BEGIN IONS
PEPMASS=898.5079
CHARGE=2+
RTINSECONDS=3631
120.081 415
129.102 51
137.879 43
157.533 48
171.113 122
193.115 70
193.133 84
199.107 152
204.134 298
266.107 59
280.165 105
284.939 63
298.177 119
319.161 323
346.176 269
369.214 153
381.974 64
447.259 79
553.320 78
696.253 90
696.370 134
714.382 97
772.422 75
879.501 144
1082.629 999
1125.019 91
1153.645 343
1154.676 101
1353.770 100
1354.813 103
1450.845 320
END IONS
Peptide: TPFPSLAPPIMLLVDGK (very likely, 90%)
PTMs: none
Formula: C85H138N18O22S
Precursor error: +3.3 ppm
Share of listed intensity explained: 64%
Cleavages seen: 6 of 16
From protein: Pre T-cell antigen receptor alpha (PTCRA, Q6ISU1)
Location: 24-40
Species: Homo sapiens
Peak annotations: Imm-F at 120.081; y1-18 at 129.102; a2 at 171.113; b2 at 199.107; y2 at 204.134; PSL-18 internal at 280.165; PSL internal at 298.177; y3 at 319.161; b3 at 346.176; PSLA internal at 369.214; b7-18 at 696.370; b7 at 714.382; y10 at 1082.629; y13 at 1353.770

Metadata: The sample comes from Homo sapiens. Frag. method: HCD.